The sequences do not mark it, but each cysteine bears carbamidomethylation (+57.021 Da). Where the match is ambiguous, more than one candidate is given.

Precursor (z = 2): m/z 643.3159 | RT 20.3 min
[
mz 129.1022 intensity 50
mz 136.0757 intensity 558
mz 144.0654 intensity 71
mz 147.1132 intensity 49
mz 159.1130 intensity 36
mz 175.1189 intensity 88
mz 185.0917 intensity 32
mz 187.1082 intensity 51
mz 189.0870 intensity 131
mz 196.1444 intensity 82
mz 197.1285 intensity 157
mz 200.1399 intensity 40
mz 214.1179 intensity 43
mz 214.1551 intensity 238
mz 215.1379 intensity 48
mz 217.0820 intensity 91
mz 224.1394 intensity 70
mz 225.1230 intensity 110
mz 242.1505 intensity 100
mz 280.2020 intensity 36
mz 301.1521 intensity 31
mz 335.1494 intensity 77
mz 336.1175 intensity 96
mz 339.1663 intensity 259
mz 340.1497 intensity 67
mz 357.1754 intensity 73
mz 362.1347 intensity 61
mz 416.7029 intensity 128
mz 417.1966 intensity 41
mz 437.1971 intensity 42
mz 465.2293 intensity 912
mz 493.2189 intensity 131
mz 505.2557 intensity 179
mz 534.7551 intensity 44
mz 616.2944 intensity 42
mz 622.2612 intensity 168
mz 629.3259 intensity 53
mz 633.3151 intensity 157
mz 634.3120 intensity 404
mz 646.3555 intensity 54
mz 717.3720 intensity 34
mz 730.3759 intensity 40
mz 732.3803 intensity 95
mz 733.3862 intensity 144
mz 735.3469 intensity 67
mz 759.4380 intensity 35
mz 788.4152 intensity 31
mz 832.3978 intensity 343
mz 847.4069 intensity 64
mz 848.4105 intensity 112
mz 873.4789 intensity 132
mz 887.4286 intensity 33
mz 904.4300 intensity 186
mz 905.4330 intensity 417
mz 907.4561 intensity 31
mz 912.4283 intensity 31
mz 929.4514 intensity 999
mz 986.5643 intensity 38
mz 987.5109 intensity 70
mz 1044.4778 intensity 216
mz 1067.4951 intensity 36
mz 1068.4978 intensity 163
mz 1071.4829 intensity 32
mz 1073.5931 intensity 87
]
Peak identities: 175.1189 y1 +R; 335.1494 y2 +C; 493.2189 y4 +GT; 622.2612 y5 +E; 735.3469 y6 +I; 832.3978 y7 +P; 416.7029 y7^2+; 929.4514 y8 +P; 465.2293 y8^2+; 1044.4778 y9 +D; 242.1505 b2 +QL; 357.1754 b3 +D; 912.4283 y8-NH3; 224.1394 b2-H2O; 225.1230 b2-NH3; 339.1663 b3-H2O; 340.1497 b3-NH3; 646.3555 b6-H2O; 214.1551 a2; 634.3120 parent-H2O^2+
Top hit: QLDPPIEGTCR - almost certain, 99%
Modified residues: only the fixed ones
Matched intensity: 53%
Bond coverage: 8 of 10
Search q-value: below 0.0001
Observed mass: 1284.617 Da
Order not fixed by the main ion series: Q1-L2, G8-T9
Probable co-eluting peptide: DTYGDVQGLCR [z=2] - 217.0820 b2; 505.2557 y4; 633.3151 y5; 732.3803 y6; 847.4069 y7; 904.4300 y8; 1067.4951 y9

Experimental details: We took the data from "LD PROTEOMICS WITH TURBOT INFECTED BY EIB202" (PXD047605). Species: Scophthalmus maximus. Enzyme used for proteolysis: trypsin. Instrument and fragmentation method: Q Exactive HF, HCD.